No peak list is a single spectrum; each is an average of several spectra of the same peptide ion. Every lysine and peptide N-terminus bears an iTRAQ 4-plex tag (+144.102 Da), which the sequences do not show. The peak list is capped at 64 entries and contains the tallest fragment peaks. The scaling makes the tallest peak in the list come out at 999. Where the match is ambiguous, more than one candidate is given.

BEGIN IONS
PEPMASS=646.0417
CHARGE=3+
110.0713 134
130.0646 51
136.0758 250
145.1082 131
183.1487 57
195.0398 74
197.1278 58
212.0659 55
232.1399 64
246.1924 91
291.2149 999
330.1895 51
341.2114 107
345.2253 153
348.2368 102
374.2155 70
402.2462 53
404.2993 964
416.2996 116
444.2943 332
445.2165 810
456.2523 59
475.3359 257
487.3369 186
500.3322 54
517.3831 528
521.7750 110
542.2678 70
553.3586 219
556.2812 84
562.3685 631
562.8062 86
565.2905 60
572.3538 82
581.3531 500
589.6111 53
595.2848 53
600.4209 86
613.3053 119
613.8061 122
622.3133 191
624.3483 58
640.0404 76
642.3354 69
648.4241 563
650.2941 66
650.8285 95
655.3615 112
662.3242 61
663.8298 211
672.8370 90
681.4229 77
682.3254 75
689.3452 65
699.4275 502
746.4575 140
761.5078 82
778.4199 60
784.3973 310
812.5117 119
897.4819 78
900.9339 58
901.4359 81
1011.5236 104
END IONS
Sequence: ANDPLEINLIHSALK, probability 99%
PTMs: only the fixed ones
Calculated mass: 1935.1033 Da
Order taken from the database: A1-N2, L5-E6
Explained peaks: 291.2149 [y1+] | 404.2993 [y2+] | 445.2165 [b3+] | 562.3685 [y4+] | 699.4275 [y5+] | 784.3973 [b6+] | 475.3359 [y3+] | 746.4575 [y12++] | 110.0713 [Imm-H] | 145.1082 [whole tag] | 812.5117 [y6+] | 341.2114 [y5-H2O++] | 1011.5236 [b8+] | 897.4819 [b7+] | 681.4229 [y5-H2O+] | 640.0404 [parent-H2O+++] | 542.2678 [b4+] | 330.1895 [b2+]

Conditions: Taxon: Plasmodium falciparum. MS2 fragmentation method: HCD.